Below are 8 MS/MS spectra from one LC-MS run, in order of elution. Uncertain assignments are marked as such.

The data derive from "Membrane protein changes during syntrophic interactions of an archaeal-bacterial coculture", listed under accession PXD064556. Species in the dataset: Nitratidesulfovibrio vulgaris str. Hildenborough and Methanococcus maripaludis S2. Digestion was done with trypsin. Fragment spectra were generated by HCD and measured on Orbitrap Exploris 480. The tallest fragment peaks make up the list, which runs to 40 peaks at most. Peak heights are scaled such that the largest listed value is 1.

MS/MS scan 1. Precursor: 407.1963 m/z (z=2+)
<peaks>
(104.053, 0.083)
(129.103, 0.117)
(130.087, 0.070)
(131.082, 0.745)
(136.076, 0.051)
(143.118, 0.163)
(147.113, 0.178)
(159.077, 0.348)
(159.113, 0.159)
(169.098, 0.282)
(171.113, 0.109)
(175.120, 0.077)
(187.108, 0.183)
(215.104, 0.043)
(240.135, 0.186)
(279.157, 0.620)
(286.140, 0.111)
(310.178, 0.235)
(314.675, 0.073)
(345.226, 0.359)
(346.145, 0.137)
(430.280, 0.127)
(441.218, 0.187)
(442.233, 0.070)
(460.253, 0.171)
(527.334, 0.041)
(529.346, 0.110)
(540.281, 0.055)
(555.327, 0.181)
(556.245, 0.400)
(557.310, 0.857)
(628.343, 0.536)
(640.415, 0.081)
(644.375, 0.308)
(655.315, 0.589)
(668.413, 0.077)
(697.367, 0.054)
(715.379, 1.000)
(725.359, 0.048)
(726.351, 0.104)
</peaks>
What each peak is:
ion	m/z
y1 +K	147.113
y2 +Y	310.178
y3 +M	441.218
y4 +D	556.245
y5 +V	655.315
y6 +A	726.351
b2 +SA	159.077
y1-18	129.103
y1-17	130.087
b3-18	240.135
a2	131.082
int(VDM)	346.145
imm(M)	104.053
imm(Y)	136.076
First choice: SAVDMYK (99%)
Calculated monoisotopic mass: 812.3738 Da
Likely interfering peptide: VADVAIAR (2+), giving b2 171.113, y1 175.120, b3 286.140, y4 430.280, y5 529.346, y6 644.375

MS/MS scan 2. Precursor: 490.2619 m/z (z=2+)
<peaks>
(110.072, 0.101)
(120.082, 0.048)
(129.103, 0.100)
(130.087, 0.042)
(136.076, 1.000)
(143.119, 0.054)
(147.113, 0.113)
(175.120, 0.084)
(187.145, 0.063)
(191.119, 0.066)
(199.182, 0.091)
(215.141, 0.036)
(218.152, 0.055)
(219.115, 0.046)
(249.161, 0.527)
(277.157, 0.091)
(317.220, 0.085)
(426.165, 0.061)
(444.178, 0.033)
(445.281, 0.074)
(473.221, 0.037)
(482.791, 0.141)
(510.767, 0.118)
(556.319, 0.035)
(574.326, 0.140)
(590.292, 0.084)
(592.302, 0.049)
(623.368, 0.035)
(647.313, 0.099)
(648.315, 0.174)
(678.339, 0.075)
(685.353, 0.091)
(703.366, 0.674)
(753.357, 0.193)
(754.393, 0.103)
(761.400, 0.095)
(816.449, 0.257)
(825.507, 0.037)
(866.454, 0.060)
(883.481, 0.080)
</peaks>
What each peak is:
ion	m/z
y1 +K	147.113
y3 +GI	317.220
y4 +Q	445.281
y5 +E	574.326
y6 +E	703.366
y7 +L	816.449
b2 +YL	277.157
y1-18	129.103
y1-17	130.087
y6-18	685.353
a2	249.161
int(EEQG)	444.178
imm(Y)	136.076
First choice: YLEEQGIK (99%)
Calculated monoisotopic mass: 978.5022 Da

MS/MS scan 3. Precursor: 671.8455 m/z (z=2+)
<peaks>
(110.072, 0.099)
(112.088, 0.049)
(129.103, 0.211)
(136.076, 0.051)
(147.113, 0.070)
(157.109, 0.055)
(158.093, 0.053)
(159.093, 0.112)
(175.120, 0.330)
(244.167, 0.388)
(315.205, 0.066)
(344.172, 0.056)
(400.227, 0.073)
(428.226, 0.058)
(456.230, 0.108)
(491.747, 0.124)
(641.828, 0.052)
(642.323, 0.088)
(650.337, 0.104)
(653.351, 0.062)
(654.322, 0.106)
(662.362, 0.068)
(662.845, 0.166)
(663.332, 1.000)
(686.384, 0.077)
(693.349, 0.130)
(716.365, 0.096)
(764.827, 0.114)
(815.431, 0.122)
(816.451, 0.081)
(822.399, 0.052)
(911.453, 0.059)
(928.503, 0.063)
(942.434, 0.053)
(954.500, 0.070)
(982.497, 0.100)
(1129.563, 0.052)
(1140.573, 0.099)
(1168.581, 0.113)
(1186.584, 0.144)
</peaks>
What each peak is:
ion	m/z
y1 +R	175.120
y5	693.349
y6 +E	822.399
y9 +GLH	1129.563
y10 +G	1186.584
b6	650.337
b8 +FN	911.453
b8^2	456.230
b9 +A	982.497
b9^2	491.747
b10 +W	1168.581
y1-18	157.109
y1-17	158.093
y2-17	344.172
y7-17	942.434
a9	954.500
a10	1140.573
precursor-18^2	662.845
precursor-17^2	663.332
imm(H)	110.072
imm(R-17)	112.088
imm(W)	159.093
First choice: RGGLHEFNAWR (99%)
Calculated monoisotopic mass: 1341.6691 Da

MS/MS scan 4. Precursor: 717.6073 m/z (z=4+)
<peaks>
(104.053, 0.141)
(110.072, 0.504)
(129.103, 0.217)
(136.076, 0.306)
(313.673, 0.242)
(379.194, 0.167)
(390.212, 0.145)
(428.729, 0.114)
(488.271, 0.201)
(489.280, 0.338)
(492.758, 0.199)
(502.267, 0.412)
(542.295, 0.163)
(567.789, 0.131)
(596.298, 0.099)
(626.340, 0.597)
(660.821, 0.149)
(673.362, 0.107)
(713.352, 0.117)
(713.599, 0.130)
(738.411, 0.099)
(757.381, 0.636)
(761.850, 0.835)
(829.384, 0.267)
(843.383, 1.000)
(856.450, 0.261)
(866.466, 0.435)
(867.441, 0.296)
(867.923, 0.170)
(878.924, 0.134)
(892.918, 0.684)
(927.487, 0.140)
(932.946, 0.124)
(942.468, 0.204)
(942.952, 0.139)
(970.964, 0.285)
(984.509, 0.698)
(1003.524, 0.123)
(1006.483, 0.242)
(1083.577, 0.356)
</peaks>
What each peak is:
ion	m/z
y3 +NTR	390.212
y4 +V	489.280
y5 +H	626.340
y5^2	313.673
y6 +M	757.381
y6^2	379.194
y7 +V	856.450
y7^2	428.729
y8 +A	927.487
y9 +G	984.509
y9^2	492.758
y10 +V	1083.577
y10^2	542.295
y12^2 +YV	673.362
y17^2	932.946
b6	738.411
b7 +Q	866.466
b8 +H	1003.524
b8^2	502.267
b9^2 +M	567.789
b10^2 +G	596.298
b11^2 +E	660.821
b13^2 +SD	761.850
b14^2 +Y	843.383
b15^2 +V	892.918
b17^2 +VG	970.964
b18^2 +A	1006.483
precursor-17^4	713.352
imm(M)	104.053
imm(H)	110.072
imm(Y)	136.076
precursor-17^4+i	713.599
First choice: AVRPQWQHMGESDYVVGAVMHVNTR (99%)
Calculated monoisotopic mass: 2866.3755 Da

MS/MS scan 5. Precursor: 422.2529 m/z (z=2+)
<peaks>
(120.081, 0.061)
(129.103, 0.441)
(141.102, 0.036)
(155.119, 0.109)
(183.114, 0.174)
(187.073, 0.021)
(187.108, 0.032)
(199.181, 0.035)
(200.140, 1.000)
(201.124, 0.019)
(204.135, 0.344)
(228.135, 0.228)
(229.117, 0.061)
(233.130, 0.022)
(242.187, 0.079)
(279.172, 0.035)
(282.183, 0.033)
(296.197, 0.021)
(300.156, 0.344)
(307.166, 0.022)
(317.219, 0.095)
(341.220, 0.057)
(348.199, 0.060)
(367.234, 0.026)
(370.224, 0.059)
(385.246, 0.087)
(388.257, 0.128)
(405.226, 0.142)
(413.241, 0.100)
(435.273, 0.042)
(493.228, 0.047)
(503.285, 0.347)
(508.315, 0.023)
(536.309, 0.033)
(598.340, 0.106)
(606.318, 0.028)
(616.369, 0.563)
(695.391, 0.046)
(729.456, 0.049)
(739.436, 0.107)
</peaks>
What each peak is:
ion	m/z
y2 +KG	204.135
y3 +L	317.219
y4 +A	388.257
y5 +D	503.285
y6 +L	616.369
y7 +L	729.456
b2 +NL	228.135
b3 +L	341.220
y2-17	187.108
a2	200.140
int(DA)	187.073
int(LD-28)	201.124
int(LD)	229.117
int(LK)	242.187
int(LDA)	300.156
int(LLDA)	413.241
First choice: NLLDALKG (99%)
Calculated monoisotopic mass: 842.4862 Da

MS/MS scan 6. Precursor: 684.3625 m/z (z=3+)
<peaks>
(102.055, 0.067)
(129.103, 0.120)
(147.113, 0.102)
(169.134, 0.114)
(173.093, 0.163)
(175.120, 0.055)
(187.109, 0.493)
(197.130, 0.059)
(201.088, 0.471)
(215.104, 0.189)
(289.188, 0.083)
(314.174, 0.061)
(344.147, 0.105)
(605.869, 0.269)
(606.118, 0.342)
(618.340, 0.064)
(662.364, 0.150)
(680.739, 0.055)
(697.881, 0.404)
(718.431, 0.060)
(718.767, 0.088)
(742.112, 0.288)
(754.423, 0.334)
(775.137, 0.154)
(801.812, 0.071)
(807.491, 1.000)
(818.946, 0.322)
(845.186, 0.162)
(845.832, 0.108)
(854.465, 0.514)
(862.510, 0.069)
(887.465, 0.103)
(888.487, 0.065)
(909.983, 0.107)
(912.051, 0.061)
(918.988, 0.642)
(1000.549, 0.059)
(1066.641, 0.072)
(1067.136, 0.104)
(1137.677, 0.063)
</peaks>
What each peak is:
ion	m/z
y1 +R	175.120
y12^2	662.364
y13^2 +A	697.881
y14^2 +I	754.423
y15^2 +E	818.946
y16^2 +A	854.465
y17^2 +E	918.988
b2 +DV	215.104
b3 +E	344.147
y17-18^2	909.983
a2	187.109
int(EA-28)	173.093
int(EA)	201.088
int(AEI)	314.174
imm(E)	102.055
First choice: DVEAEIALTLEEVHGGGRR (90%)
Calculated monoisotopic mass: 2050.0443 Da

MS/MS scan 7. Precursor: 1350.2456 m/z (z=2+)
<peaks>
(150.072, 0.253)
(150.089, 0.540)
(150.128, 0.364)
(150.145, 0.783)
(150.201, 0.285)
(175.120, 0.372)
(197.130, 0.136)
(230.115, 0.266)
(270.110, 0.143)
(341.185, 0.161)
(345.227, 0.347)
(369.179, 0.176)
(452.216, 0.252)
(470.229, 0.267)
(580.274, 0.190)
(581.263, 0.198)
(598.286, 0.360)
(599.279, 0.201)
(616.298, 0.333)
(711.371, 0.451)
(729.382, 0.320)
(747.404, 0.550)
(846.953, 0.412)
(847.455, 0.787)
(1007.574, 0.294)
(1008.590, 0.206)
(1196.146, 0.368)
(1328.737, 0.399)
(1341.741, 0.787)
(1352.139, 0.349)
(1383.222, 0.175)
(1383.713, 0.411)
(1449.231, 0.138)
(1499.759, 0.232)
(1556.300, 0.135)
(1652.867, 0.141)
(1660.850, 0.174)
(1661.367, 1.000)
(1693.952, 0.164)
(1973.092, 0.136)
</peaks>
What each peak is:
ion	m/z
y1 +R	175.120
y3 +GL	345.227
y7	747.404
y15^2	846.953
b2 +VP	197.130
b10	1007.574
y15^2+i	847.455
First choice: VPIPTVSVVDFTAILERDATTEGLR (60%)

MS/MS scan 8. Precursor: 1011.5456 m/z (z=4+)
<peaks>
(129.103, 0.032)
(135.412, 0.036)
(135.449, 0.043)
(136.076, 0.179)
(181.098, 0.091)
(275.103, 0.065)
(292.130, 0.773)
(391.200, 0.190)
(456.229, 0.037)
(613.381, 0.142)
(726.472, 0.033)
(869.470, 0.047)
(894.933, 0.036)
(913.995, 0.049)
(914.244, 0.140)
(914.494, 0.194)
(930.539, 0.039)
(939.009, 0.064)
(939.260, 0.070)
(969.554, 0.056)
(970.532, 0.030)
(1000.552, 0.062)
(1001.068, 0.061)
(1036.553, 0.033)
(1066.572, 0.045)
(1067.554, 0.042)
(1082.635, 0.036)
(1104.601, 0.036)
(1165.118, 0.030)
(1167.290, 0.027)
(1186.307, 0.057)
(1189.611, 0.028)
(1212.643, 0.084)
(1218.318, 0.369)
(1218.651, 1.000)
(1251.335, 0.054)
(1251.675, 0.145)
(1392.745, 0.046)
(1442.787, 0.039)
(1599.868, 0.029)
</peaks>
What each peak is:
ion	m/z
y5	613.381
y6 +I	726.472
y8 +NE	969.554
y9 +L	1082.635
y24^2	1392.745
y28^3	1066.572
y33^3	1218.318
y33^4	913.995
y34^3 +V	1251.335
b2 +YQ	292.130
b3 +V	391.200
b22^2	1165.118
y1-18	129.103
b2-17	275.103
int(PGGML)	456.229
imm(Y)	136.076
y33^4+i	914.244
y33^4+2i	914.494
y33^3+i	1218.651
y34^3+i	1251.675
First choice: YQVPGGMLSNLVSQLKEQGALDKFEEVLNEIPNVRK (90%)
Calculated monoisotopic mass: 4042.1198 Da